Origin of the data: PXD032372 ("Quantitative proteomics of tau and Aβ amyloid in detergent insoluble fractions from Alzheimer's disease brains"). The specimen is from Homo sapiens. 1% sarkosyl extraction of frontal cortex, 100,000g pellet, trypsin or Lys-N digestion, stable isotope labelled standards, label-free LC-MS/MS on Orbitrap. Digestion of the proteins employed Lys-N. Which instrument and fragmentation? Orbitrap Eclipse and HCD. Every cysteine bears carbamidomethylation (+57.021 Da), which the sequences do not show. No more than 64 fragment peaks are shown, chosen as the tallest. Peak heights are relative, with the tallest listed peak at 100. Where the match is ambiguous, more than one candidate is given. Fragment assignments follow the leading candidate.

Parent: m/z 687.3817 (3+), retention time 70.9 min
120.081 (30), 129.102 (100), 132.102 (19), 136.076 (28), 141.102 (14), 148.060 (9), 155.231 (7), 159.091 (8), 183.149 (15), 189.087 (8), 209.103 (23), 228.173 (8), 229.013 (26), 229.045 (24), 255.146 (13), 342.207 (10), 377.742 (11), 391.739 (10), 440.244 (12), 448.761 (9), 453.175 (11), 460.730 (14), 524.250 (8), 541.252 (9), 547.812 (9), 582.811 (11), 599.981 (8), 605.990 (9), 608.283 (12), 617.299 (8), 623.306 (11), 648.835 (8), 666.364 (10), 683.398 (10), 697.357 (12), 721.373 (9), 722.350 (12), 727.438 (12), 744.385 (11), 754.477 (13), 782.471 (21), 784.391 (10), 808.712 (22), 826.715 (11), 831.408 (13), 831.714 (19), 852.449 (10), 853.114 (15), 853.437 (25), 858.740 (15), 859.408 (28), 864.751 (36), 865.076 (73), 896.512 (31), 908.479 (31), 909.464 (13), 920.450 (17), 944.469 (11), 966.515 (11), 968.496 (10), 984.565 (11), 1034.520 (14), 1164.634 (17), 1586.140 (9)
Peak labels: 132.102: y1 +L; 697.357: y6; 853.437: y8 +GV; 966.515: y9 +L; 1164.634: y11 +PT; 582.811: y11^2; 228.173: b2 +KV; 683.398: b6; 342.207: b6^2; 782.471: b7 +V; 391.739: b7^2; 896.512: b8 +N; 448.761: b8^2; 547.812: b10^2 +PT; 908.479: b17^2; 666.364: b6-17; 440.244: b8-17^2; 754.477: a7; 453.175: internal HEAD
Shortlist:
1. KVRAPMVNPTLGVHEADLL (confidence 99%)
Mods: none | Mass error: -0.8 ppm | Cleavages seen: 9 of 18 | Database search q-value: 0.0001 | Source protein: NAD(P) transhydrogenase, mitochondrial (NNT, Q13423) | Organism: Homo sapiens | Observed mass: 2059.123 Da